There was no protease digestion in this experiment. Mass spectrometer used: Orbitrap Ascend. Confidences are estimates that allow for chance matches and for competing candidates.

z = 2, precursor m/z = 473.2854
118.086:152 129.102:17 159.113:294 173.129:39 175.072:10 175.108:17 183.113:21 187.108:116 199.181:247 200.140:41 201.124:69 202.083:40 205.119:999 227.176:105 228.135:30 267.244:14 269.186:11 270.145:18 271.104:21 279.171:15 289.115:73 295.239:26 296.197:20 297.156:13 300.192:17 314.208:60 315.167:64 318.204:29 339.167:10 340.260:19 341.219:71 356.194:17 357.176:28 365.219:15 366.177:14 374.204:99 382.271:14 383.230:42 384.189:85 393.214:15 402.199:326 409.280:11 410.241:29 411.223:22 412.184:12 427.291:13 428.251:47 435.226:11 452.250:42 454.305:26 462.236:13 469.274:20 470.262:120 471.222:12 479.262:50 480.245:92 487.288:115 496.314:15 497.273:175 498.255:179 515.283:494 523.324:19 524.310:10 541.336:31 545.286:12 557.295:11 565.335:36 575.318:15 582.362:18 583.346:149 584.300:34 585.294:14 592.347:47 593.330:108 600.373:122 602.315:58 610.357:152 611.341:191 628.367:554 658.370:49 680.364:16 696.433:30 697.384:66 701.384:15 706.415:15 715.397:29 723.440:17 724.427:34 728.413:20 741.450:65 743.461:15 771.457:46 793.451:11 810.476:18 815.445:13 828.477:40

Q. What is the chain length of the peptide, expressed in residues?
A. 9 residues.

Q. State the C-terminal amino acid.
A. It is valine (V).

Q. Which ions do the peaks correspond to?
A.
118.09,y1
205.12,y2
318.20,y3
227.18,b2
314.21,b3
515.28,b5
628.37,b6
741.45,b7
828.48,b8
187.11,y2-H2O
300.19,y3-H2O
701.38,y7-H2O
815.45,y8-NH3
296.20,b3-H2O
383.23,b4-H2O
497.27,b5-H2O
498.26,b5-NH3
610.36,b6-H2O
611.34,b6-NH3
723.44,b7-H2O
724.43,b7-NH3
810.48,b8-H2O
199.18,a2
487.29,a5
600.37,a6
173.13,int LS-CO
175.07,int SS
183.11,int LS-H2O
200.14,int NI-CO
201.12,int LS
202.08,int SN
228.14,int NI
271.10,int SSN-H2O
289.12,int SSN
297.16,int SNI-H2O
315.17,int SNI
341.22,int NII
402.20,int LSSN
428.25,int SNII

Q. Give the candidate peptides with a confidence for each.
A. ILSSNIISV (0.99)